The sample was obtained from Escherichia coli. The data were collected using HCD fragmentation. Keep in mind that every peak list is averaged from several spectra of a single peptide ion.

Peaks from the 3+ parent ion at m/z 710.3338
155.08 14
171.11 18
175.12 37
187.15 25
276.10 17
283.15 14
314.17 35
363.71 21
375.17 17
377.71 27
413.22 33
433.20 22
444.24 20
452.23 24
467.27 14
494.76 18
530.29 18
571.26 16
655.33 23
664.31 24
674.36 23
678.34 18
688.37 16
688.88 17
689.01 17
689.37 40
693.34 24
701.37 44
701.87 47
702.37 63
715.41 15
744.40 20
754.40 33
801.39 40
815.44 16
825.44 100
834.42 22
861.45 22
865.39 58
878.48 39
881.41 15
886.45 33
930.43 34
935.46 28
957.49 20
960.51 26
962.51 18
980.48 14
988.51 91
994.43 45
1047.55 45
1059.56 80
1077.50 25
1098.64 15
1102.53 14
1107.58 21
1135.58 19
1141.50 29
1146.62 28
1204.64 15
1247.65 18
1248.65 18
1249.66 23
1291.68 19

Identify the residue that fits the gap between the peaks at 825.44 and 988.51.
It works out to 163.07, which fits tyrosine (Y) (residue mass 163.06).

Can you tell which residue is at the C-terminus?
Arginine [R].

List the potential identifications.
TWRPNVAYFEGDNEM[Oxidation]KR
Confidence: 0.99

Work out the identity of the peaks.
| m/z | ion |
|---|---|
| 175.12 | y1 |
| 377.71 | b6 2+ |
| 413.22 | b7 2+ |
| 433.20 | y7 2+ |
| 444.24 | b3 |
| 494.76 | b8 2+ |
| 571.26 | y9 2+ |
| 655.33 | b5 |
| 689.01 | p-CH4SO 3+ |
| 693.34 | y5 |
| 754.40 | b6 |
| 801.39 | y7-CH4SO |
| 825.44 | b7 |
| 865.39 | y7 |
| 930.43 | y8-CH4SO |
| 960.51 | a8 |
| 988.51 | b8 |
| 994.43 | y8 |
| 1077.50 | y9-CH4SO |
| 1107.58 | a9 |
| 1135.58 | b9 |
| 1141.50 | y9 |

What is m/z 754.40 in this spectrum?
m/z 754.40 corresponds to b6, i.e. the first 6 residues (TWRPNV), charge 1+.